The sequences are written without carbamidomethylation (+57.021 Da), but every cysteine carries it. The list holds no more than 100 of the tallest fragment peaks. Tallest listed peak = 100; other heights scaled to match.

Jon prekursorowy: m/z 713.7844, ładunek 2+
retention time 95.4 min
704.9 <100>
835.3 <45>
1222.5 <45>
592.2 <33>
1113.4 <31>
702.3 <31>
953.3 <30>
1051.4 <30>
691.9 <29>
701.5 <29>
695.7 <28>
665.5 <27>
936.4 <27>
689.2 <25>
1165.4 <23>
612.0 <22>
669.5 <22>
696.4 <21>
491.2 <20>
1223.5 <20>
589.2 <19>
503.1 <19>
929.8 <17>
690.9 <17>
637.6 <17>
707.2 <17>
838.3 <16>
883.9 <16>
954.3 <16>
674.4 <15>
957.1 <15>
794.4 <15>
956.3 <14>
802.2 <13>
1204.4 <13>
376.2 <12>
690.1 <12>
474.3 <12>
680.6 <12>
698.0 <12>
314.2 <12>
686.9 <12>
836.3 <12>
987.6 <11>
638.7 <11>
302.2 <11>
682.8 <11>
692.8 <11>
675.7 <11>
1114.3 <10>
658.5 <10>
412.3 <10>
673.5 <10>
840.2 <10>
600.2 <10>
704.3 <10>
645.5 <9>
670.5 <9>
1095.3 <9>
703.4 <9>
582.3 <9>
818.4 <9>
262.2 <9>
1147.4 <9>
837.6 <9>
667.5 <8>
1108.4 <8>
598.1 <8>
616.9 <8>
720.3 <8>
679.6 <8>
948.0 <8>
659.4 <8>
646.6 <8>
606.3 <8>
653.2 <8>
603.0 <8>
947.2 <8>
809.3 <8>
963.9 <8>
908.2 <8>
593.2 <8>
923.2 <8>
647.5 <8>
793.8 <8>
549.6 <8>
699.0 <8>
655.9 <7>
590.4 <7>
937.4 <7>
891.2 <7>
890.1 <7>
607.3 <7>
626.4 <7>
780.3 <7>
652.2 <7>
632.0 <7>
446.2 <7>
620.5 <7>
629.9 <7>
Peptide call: TVLCDMDTDGGGW
Estimated confidence: 99%
Chemical formula: C58H87N15O23S2 | Explained intensity: 48% | Bond coverage: 10 of 12 | Residues whose order the peaks leave open: T1-L3
Annotated peaks: 262.2 -> y2, 314.2 -> b3, 376.2 -> y4, 446.2 -> a4, 474.3 -> b4, 491.2 -> y5, 589.2 -> b5, 590.4 -> b5 isotope, 592.2 -> y6, 593.2 -> y6 isotope, 689.2 -> y7-H2O, 690.1 -> y7-H2O isotope, 702.3 -> b6-H2O, 703.4 -> b6-H2O isotope, 704.9 -> precursor-H2O 2+, 707.2 -> y7, 720.3 -> b6, 835.3 -> b7, 836.3 -> b7 isotope, 838.3 -> y8, 936.4 -> b8, 937.4 -> b8 isotope, 953.3 -> y9, 954.3 -> y9 isotope, 1051.4 -> b9, 1095.3 -> y10-H2O, 1108.4 -> b10, 1113.4 -> y10, 1114.3 -> y10 isotope, 1147.4 -> b11-H2O, 1165.4 -> b11, 1204.4 -> b12-H2O, 1222.5 -> b12, 1223.5 -> b12 isotope

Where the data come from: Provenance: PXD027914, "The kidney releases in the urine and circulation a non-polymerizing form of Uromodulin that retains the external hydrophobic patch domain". The sample material stems from Homo sapiens. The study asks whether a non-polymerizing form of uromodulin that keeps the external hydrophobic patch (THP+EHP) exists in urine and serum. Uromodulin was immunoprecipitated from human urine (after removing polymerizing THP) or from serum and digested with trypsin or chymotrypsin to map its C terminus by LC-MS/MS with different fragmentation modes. Recorded for this sample: method: Orbitrap Fusion Lumos, chymotrypsin digest, CID. Protease for the digest: chymotrypsin. Fragmented by CID. The fragment scans are low resolution (about ±0.5 m/z).